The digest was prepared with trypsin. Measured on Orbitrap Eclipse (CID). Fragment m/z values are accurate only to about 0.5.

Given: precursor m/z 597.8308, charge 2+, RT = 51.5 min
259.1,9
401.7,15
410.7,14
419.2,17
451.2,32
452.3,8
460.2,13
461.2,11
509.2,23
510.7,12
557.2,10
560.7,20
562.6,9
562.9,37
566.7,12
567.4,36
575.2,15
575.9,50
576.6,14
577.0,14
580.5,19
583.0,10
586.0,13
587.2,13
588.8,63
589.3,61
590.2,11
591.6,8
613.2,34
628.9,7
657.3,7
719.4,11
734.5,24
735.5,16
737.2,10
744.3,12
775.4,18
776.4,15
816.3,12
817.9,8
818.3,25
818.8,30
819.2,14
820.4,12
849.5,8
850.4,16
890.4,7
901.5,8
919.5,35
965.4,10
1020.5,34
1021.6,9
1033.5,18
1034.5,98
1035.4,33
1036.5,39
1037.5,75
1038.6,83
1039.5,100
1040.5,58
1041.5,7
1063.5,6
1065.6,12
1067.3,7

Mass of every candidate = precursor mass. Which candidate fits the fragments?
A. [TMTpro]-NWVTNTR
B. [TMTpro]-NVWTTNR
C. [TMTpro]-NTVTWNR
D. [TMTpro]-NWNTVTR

Selected: D, [TMTpro]-NWNTVTR. Matched b and y ions per candidate: 5 for A, 3 for B, 4 for C and 7 for D.

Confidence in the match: 99%
Peak annotations:
588.8 precursor-H2O++
919.5 b5
1020.5 b6
419.2 b1
587.2 b2-H2O
719.4 b3
259.1 y2-NH3
1021.6 b6 13C
901.5 b5-H2O